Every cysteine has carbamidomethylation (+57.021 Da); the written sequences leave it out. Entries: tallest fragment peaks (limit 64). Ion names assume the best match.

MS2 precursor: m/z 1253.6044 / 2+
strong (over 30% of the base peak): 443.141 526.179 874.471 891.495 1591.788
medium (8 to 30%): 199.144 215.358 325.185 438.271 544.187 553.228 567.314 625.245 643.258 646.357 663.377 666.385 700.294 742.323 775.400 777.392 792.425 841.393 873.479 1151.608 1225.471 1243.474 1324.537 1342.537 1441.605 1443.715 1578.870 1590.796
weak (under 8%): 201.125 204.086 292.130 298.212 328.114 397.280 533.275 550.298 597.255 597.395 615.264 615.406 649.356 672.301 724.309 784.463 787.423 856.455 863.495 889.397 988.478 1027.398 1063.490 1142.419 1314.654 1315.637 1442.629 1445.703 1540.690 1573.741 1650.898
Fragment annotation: 891.495 = b(9) | 874.471 = b(9)-17 | 1591.788 = b(14) isotope | 443.141 = int. PDDD | 1443.715 = b(13) | 1590.796 = b(14) | 700.294 = int. PYYEF | 567.314 = int. PLNLE | 666.385 = int. PLNLEV | 1151.608 = b(11) | 646.357 = b(7)-17 | 544.187 = int. PDDDT | 643.258 = int. PDDDTV | 775.400 = b(8)-17 | 325.185 = int. PLN | 553.228 = int. PYYE | 792.425 = b(8) | 873.479 = b(9)-18 | 663.377 = b(7) | 438.271 = int. PLNL | 328.114 = int. PDD | 1573.741 = b(14)-17 | 863.495 = a(9) | 550.298 = b(6) | 533.275 = b(6)-17 | 298.212 = int. VVV | 1063.490 = y(10) | 1314.654 = b(12)
First choice: GPAPLNLEVPYYEFPDDDTVVVG
Reliability: fairly high
Formula: C116H168N24O38 | Error: -0.4 ppm | Share of listed intensity explained: 59% | Cleavages seen: 8 of 22 | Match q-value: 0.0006 | Protein match: Cytochrome b-c1 complex subunit Rieske, mitochondrial (uqcrfs1, A7MCR1) | Location: 251-273 | Residues the ladder does not order: G1-N6, P10-Y11, P15-G23

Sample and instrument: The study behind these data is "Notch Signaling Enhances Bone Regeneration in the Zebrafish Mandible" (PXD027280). The material is from Danio rerio. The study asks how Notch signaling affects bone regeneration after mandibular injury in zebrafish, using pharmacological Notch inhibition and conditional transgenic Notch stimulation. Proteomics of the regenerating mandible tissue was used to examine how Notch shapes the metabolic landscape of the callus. Experimental condition: material: regenerating mandible tissue. Cleaved with trypsin. Measurements were performed with Q Exactive HF as the instrument. These are deconvoluted peaks, so an ion of higher charge, the precursor included, can appear at its 1+ m/z.